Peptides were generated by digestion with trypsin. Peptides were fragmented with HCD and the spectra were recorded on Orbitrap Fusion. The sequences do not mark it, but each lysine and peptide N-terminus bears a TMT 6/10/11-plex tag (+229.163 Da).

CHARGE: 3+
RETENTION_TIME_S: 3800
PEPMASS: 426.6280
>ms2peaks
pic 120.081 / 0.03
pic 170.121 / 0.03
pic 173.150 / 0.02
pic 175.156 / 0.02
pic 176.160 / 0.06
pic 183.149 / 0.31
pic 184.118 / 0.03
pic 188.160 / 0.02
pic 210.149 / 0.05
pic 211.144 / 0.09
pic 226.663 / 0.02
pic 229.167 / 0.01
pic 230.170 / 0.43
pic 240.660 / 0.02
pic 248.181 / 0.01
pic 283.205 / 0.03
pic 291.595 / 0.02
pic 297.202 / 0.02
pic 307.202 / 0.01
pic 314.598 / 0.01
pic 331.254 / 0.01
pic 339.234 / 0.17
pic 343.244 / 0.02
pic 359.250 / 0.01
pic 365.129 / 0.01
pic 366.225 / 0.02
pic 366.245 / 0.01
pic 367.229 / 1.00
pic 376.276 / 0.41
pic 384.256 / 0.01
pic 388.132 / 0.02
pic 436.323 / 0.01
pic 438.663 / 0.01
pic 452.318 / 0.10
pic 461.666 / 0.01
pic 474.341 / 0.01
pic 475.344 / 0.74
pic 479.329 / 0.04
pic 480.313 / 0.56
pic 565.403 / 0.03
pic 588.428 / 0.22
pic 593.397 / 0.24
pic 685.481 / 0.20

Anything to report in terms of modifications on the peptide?
None to report.

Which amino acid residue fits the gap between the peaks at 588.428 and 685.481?
The two peaks differ by 97.053; this matches proline (P), residue mass 97.053.

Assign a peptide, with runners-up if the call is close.
HILPIVK
Assignment confidence: very high
Next best: none in contention

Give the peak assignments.
376.276,y1
475.344,y2
588.428,y3
685.481,y4
343.244,y4²⁺
229.167,y4³⁺
367.229,b1
184.118,b1²⁺
480.313,b2
240.660,b2²⁺
593.397,b3
297.202,b3²⁺
359.250,y1-NH3
339.234,a1
452.318,a2
565.403,a3
183.149,internal LP-CO
211.144,internal LP
230.170,whole tag